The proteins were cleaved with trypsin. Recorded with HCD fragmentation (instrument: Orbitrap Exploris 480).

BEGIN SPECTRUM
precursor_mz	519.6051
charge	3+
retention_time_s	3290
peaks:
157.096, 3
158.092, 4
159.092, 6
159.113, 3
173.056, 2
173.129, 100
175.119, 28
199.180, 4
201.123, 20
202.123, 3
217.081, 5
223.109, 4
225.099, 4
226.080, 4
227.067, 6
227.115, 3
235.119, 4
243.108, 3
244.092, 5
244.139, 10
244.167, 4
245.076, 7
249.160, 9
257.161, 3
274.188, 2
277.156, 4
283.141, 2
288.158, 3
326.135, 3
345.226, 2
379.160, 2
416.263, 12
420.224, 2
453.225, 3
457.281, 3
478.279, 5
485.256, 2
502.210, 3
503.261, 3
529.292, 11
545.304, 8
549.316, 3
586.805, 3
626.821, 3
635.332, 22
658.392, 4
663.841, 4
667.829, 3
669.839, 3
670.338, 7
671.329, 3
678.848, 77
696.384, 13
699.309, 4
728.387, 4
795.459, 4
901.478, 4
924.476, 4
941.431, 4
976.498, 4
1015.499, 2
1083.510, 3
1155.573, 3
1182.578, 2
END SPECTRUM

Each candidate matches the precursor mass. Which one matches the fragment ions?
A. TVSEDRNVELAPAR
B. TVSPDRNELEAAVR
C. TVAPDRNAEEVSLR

Best fit: B
Ion matches (b and y): 6 for A, 14 for B and 6 for C.

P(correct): 99%
Assignments: 173.129 is a2; 678.848 is y12 2+; 175.119 is y1; 635.332 is y11 2+; 201.123 is b2; 416.263 is y4; 529.292 is y9 2+; 545.304 is y5; 670.338 is y12-NH3 2+; 244.092 is int NE; 658.392 is y6; 901.478 is y8; 158.092 is y1-NH3; 728.387 is y13 2+; 1155.573 is y10-NH3; 626.821 is y11-NH3 2+; 586.805 is y10 2+; 669.839 is y12-H2O 2+; 257.161 is y2-NH3; 288.158 is b3; 345.226 is y3; 274.188 is y2